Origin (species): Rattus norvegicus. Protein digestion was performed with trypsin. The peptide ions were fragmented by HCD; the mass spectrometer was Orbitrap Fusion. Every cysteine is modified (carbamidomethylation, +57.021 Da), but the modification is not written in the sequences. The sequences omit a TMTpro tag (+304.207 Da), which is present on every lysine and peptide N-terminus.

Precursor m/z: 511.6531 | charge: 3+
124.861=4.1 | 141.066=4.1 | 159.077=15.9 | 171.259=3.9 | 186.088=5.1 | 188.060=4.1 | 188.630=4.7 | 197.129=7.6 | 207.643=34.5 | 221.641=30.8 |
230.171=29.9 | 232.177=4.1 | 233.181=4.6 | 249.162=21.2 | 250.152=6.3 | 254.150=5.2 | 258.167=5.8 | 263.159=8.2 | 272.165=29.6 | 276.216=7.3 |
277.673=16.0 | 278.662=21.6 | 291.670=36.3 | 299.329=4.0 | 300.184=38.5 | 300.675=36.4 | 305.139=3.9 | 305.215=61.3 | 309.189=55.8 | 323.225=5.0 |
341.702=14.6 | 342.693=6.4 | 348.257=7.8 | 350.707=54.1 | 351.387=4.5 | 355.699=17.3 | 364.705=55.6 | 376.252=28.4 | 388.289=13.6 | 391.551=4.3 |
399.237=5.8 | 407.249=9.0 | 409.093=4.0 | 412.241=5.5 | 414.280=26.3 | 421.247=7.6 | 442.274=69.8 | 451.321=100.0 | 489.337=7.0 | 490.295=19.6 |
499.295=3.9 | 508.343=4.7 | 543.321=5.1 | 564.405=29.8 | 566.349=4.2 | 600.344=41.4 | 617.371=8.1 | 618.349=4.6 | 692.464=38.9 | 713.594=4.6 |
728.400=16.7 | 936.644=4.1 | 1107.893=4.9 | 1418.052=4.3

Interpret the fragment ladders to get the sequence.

The precursor ion (m/z 511.6531, charge 3+) has a neutral mass of 1531.937 Da.

The y series goes from the C-terminus, and its starting value is water plus a proton (19.018):
y1 451.321: +432.303 = K(+304.21)
y2 564.405: +113.084 = L/I
y(n) 692.464: +128.059 = a gap consistent with Q, or A + G
Gap from the last y ion to MH+: 840.48 = a stretch of undetermined residues

In the b series, reading runs from the N-terminus and begins at a proton (1.007):
b1 442.274: +441.267 = H with the terminal +304.21
b2 543.321: +101.047 = T
b3 600.344: +57.023 = G
b4 728.400: +128.056 = Q

Between the cleavages of b 728.400 and y 692.464, by the precursor mass: 113.09 = L/I

That gives HTGQL<gap 128.059>LK; these steps do not settle the rest. Leu and Ile weigh the same, so both are written L.

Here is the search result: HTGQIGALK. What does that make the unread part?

Gap 128.059 -> GA (128.059)
Its calculated mass is 1531.933 Da, and the precursor gives 1531.937.

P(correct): 99%
Peaks accounted for:
451.321  y1
564.405  y2
692.464  y4
442.274  b1
221.641  b1^2+
543.321  b2
272.165  b2^2+
600.344  b3
300.675  b3^2+
728.400  b4
364.705  b4^2+
421.247  b5^2+
263.159  b2-H2O^2+
291.670  b3-H2O^2+
355.699  b4-H2O^2+
412.241  b5-H2O^2+
414.280  a1
141.066  internal TG-H2O
159.077  internal TG
186.088  internal GQ
305.215  intact tag